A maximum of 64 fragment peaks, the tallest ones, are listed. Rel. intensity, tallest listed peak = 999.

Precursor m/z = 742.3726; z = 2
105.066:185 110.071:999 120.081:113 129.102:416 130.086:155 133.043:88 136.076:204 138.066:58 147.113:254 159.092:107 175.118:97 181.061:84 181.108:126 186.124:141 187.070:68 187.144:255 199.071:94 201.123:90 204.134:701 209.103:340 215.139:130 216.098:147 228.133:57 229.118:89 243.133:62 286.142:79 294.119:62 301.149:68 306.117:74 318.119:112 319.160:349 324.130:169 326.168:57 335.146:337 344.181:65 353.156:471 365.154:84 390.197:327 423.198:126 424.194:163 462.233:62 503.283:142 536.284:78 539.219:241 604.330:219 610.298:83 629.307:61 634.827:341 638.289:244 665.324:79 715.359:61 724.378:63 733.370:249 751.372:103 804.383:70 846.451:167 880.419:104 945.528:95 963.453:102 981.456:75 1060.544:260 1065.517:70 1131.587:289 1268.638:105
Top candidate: SQHADVIETLADGK (99%)
Formula: C62H102N18O24; Calculated mass: 1482.7314 Da; Matched intensity: 81%; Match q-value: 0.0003; Stretches of unproven order: S1-Q2
Peak assignments: 110.071 is imm. H, 129.102 is y1-18, 130.086 is y1-17, 147.113 is y1, 181.108 is internal HA-28, 186.124 is y2-18, 187.070 is internal AD, 187.144 is internal TL-28, 199.071 is b2-17, 204.134 is y2, 209.103 is internal HA, 215.139 is internal TL, 216.098 is b2, 243.133 is internal IE, 286.142 is internal ADV, 301.149 is y3-18, 319.160 is y3, 324.130 is internal HAD, 326.168 is internal IET-18, 335.146 is b3-18, 344.181 is internal IET, 353.156 is b3, 390.197 is y4, 423.198 is internal HADV, 424.194 is b4, 503.283 is y5, 539.219 is b5, 604.330 is y6, 634.827 is y12(2+), 638.289 is b6, 715.359 is y7-18, 733.370 is y7, 751.372 is b7, 846.451 is y8, 880.419 is b8, 945.528 is y9, 963.453 is b9-18, 981.456 is b9, 1060.544 is y10, 1131.587 is y11, 1268.638 is y12

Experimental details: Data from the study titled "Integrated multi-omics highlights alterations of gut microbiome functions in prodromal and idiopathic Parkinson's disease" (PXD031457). Sample conditions: organism: human gut metagenome; material: feces. Proteolysis: trypsin. Acquired on Q Exactive HF.